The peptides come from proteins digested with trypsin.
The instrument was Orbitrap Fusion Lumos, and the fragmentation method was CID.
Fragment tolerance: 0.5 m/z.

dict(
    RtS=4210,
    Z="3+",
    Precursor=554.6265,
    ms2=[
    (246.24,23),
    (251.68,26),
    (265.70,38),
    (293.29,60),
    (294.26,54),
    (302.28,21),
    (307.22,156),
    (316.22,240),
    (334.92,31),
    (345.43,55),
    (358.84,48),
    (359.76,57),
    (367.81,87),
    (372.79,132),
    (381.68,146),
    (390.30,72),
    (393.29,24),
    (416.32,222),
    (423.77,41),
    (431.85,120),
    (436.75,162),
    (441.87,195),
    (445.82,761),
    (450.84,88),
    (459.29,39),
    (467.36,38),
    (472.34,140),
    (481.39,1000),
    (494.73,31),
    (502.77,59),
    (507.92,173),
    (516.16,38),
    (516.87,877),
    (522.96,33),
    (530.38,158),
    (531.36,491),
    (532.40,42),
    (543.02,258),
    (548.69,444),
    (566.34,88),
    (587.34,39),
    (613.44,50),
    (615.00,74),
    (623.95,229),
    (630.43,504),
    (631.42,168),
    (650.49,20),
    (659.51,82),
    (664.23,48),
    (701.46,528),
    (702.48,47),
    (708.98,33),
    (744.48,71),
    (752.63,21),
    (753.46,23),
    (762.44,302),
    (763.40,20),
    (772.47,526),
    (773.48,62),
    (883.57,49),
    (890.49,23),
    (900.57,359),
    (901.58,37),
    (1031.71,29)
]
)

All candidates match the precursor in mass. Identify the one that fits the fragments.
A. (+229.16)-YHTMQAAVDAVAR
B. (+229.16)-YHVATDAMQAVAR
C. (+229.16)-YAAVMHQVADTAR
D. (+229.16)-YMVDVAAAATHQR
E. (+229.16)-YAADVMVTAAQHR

Candidate A: (+229.16)-YHTMQAAVDAVAR. Matches among the b and y ions: 26 for A, 14 for B, 6 for C, 2 for D and 3 for E.

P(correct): 0.99
Fragment ions:
- 246.24: y2
- 345.43: y3
- 381.68: b4++
- 393.29: b1
- 416.32: y4
- 441.87: y9-H2O++
- 445.82: b5++
- 450.84: y9++
- 472.34: b6-H2O++
- 481.39: b6++
- 530.38: b2
- 531.36: y5
- 532.40: y5 isotope
- 548.69: precursor-H2O+++
- 566.34: b8++
- 623.95: b9++
- 630.43: y6
- 659.51: b10++
- 701.46: y7
- 702.48: y7 isotope
- 708.98: b11++
- 762.44: b4
- 763.40: b4 isotope
- 772.47: y8
- 773.48: y8 isotope
- 883.57: y9-NH3
- 890.49: b5
- 900.57: y9
- 901.58: y9 isotope
- 1031.71: y10